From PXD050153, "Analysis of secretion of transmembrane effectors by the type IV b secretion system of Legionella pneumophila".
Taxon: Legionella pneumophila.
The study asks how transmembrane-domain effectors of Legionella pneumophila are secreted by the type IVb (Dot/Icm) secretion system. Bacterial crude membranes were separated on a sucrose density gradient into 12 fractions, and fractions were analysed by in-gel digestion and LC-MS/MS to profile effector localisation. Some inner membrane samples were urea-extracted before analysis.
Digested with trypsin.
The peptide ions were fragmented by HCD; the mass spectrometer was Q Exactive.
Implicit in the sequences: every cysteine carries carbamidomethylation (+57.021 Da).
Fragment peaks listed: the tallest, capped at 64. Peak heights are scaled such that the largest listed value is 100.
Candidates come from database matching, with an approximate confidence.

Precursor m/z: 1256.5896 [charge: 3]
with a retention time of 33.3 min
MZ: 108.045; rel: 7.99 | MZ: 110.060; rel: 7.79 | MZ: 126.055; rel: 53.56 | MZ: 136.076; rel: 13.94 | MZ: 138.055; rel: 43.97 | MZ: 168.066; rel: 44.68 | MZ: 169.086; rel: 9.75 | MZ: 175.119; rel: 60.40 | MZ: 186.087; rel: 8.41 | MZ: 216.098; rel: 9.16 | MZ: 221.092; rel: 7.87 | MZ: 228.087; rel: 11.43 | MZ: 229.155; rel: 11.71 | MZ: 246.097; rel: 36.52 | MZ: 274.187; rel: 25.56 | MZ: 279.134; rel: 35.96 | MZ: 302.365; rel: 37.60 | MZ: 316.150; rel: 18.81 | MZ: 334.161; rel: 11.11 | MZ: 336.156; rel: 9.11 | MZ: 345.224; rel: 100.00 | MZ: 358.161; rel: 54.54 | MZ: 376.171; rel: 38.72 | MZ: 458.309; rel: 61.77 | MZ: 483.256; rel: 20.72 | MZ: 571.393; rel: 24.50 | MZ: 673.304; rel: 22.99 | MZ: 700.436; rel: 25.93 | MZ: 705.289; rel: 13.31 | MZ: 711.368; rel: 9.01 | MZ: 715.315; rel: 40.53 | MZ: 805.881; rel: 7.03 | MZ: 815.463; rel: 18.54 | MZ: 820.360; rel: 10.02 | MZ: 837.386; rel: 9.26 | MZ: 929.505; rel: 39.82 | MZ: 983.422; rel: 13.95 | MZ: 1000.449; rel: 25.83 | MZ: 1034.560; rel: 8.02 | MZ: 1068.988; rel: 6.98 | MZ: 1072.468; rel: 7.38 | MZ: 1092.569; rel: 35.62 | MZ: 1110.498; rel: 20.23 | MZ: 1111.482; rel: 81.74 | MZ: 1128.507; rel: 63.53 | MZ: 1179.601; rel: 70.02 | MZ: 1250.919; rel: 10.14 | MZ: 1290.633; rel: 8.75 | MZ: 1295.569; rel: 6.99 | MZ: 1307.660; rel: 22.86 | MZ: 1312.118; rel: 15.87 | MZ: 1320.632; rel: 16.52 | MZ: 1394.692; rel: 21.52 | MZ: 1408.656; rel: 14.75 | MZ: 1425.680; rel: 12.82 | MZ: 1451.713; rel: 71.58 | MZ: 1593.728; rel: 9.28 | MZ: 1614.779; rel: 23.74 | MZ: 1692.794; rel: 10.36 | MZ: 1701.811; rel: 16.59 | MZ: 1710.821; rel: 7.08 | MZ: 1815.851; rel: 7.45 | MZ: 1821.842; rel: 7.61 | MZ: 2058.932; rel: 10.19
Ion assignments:
  175.119 y1 +R
  274.187 y2 +V
  345.224 y3 +A
  458.309 y4 +I
  571.393 y5 +I
  700.436 y6 +E
  815.463 y7 +D
  929.505 y8 +N
  1092.569 y9 +Y
  1179.601 y10 +S
  1307.660 y11 +Q
  1394.692 y12 +S
  1451.713 y13 +G
  1614.779 y14 +Y
  1701.811 y15 +S
  1815.851 y16 +N
  2058.932 y18 +EN
  1320.632 y24^2+
  216.098 b2 +QS
  837.386 b7
  1000.449 b8 +Y
  1128.507 b9 +Q
  1425.680 b12 +PSL
  805.881 b14^2+ +GQ
  1290.633 y11-NH3
  1312.118 y24-NH3^2+
  820.360 b7-NH3
  983.422 b8-NH3
  1110.498 b9-H2O
  1111.482 b9-NH3
  1295.569 b11-NH3
  1408.656 b12-NH3
  1593.728 b14-NH3
  1692.794 b15-NH3
  1821.842 b16-NH3
  1068.988 b19-NH3^2+
  1250.919 precursor-NH3^3+
  186.087 GQ internal
  221.092 YG internal
  358.161 DEI internal
  483.256 PSLGQ internal
  136.076 imm(Y)
Peptide: QSLNQEHYQPSLGQVENNSYGSQSYNDEIIAVR (confident, 99%)
Mods: none
Matched intensity: 69%
Bonds covered: 23 of 32
Stretches of unproven order: Q1-S2, L3-H7, P10-L12, G13-Q14, E16-N17